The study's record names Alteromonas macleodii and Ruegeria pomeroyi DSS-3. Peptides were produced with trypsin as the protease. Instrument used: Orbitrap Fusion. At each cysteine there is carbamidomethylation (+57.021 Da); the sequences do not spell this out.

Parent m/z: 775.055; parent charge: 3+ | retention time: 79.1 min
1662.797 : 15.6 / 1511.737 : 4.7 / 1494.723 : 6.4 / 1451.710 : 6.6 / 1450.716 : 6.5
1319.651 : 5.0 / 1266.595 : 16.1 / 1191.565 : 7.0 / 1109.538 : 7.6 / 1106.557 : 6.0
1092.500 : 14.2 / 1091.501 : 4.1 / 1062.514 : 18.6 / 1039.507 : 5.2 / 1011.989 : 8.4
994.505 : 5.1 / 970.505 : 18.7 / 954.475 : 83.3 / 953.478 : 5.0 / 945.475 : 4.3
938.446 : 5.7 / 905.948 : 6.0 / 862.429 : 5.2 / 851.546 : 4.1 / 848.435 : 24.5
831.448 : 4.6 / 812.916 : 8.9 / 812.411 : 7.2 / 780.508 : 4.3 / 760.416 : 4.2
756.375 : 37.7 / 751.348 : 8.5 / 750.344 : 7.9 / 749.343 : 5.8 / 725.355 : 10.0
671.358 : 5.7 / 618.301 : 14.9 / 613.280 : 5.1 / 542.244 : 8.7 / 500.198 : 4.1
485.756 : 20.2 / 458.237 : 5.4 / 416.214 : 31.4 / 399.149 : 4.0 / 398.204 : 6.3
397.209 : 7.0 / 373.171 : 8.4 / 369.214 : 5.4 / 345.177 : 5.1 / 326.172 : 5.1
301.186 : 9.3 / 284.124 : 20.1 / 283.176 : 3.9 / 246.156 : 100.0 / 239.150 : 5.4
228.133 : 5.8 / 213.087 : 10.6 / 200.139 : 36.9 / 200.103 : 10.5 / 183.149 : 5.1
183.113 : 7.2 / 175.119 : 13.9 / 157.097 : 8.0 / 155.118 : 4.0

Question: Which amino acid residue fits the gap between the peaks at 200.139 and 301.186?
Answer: Observed difference: 101.047. Matching residue: threonine (T). Residue mass: 101.048.

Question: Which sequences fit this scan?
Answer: {"AKTDPDALPSEIDGLEGRPDAR": "99%"}

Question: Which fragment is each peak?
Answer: 246.156 is y2 | 954.475 is y18^2 | 756.375 is y14^2 | 200.139 is b2 | 416.214 is b4 | 848.435 is y16^2 | 485.756 is y9^2 | 284.124 is int(PDA) | 970.505 is y9 | 1062.514 is y20^2 | 175.119 is y1 | 213.087 is int(DP) | 301.186 is b3 | 812.916 is y15^2 | 542.244 is int(PSEID) | 1011.989 is y19^2 | 812.411 is b8 | 183.113 is b2-17 | 397.209 is int(PDAL) | 1494.723 is y14-17 | 398.204 is b4-18 | 905.948 is y17^2 | 671.358 is y6 | 369.214 is int(ALPS) | 458.237 is y4 | 1039.507 is b20^2 | 345.177 is int(KTD) | 953.478 is y9-17 | 1511.737 is y14 | 945.475 is y18-18^2 | 399.149 is int(DPDA) | 283.176 is b3-18

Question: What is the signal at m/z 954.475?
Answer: Identity of m/z 954.475: y18^2 - the last 18 residues (PDALPSEIDGLEGRPDAR), charge 2+.

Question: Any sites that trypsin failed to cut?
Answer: No cut occurred after K2, so the count is 1.

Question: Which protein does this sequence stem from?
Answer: Tryptophan--tRNA ligase (trpS, Q5LWF0, Ruegeria pomeroyi), residues 229 to 250.